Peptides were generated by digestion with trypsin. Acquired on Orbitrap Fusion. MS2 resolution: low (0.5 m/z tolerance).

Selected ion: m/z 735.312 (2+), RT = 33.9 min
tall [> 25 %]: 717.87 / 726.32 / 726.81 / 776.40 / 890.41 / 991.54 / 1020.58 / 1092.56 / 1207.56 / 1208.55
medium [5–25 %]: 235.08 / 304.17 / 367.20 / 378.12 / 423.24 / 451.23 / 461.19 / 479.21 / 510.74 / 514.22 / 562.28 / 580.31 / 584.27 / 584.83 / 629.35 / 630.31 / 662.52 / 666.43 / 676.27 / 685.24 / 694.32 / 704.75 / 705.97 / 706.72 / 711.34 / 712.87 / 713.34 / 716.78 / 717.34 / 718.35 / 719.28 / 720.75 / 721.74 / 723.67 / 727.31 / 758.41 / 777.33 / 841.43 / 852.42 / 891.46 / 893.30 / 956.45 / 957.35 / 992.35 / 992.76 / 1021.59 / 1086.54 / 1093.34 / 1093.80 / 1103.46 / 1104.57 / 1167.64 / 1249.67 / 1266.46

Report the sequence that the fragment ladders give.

Neutral precursor mass: 1468.609 Da, from m/z 735.312 at charge 2+.

Stepping through the y ions from the C-terminus, beginning from water plus a proton (19.018):
y? 367.20: +348.18 = residues left unassigned
y? 514.22: +147.02 = F
y? 629.35: +115.13 = D
y? 776.40: +147.05 = F
y? 890.41: +114.01 = N
y? 991.54: +101.13 = T
y? 1092.56: +101.02 = T
y? 1207.56: +115.00 = D
The last y ion falls 262.06 short of MH+, which corresponds to a gap consistent with D + F, or D + M(+15.99), or M + M, or V + Y

Series: b; read from: N-terminus; start: a proton (1.007):
b? 378.12: +377.11 = residues left unassigned
b? 479.21: +101.09 = T
b? 580.31: +101.10 = T
b? 694.32: +114.01 = N
b? 841.43: +147.11 = F
b? 956.45: +115.02 = D
b? 1103.46: +147.01 = F
b? 1266.46: +163.00 = Y
From the final b ion to the whole peptide (MH+ minus water): 185.15 = a gap consistent with A + N, or G + K/Q

These steps get as far as <gap 262.06>DTTNFDFY<gap 185.15>, leaving the gaps open.

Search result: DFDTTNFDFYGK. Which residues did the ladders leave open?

262.06 = DF (calculated 262.095)
185.15 = GK (calculated 185.116)
The whole peptide comes to 1468.615 Da, against 1468.609 measured.

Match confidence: firm, 99%
Annotation:
- 235.08: a2
- 367.20: y3
- 378.12: b3
- 451.23: a4
- 461.19: b4-H2O
- 479.21: b4
- 514.22: y4
- 562.28: b5-H2O
- 580.31: b5
- 629.35: y5
- 630.31: y5 13C
- 676.27: b6-H2O
- 694.32: b6
- 726.81: prec-H2O²⁺
- 758.41: y6-H2O
- 776.40: y6
- 777.33: y6 13C
- 841.43: b7
- 890.41: y7
- 891.46: y7 13C
- 956.45: b8
- 957.35: b8 13C
- 991.54: y8
- 992.35: y8 13C
- 1086.54: b9-NH3
- 1092.56: y9
- 1103.46: b9
- 1104.57: b9 13C
- 1207.56: y10
- 1266.46: b10